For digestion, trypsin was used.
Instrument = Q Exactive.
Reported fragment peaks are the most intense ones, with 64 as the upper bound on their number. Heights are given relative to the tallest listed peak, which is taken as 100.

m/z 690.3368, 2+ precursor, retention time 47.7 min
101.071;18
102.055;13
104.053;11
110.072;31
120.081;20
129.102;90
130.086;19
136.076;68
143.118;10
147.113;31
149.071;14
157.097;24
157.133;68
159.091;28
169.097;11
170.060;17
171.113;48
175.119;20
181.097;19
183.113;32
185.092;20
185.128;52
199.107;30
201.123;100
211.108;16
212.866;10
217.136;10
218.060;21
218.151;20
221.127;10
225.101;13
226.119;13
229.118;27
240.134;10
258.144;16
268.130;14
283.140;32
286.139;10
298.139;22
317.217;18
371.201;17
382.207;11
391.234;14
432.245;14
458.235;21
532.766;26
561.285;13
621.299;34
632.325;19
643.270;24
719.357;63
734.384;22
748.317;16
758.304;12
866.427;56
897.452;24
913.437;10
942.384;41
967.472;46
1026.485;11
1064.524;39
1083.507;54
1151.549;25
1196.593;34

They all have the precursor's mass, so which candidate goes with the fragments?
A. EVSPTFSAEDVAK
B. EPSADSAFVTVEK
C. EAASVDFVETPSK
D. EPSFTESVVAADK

A. A count of matched b and y ions gives 13 for A, 1 for B, 3 for C and 1 for D.

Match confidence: very high, 99%
Ion assignments:
  147.113 y1 +K
  218.151 y2 +A
  317.217 y3 +V
  432.245 y4 +D
  561.285 y5 +E
  632.325 y6 +A
  719.357 y7 +S
  866.427 y8 +F
  967.472 y9 +T
  1064.524 y10 +P
  532.766 y10^2
  1151.549 y11 +S
  229.118 b2 +EV
  129.102 y1-H2O
  130.086 y1-NH3
  211.108 b2-H2O
  298.139 b3-H2O
  102.055 a1
  201.123 a2
  268.130 internal SPT-H2O
  286.139 internal SPT
  120.081 Imm-F
Looks chimeric with: AIIGEYIYSHSK [z=2] - b2 185.128, y3 371.201, y4 458.235, y5 621.299, y6 734.384, y8 1026.485, y9 1083.507, y10 1196.593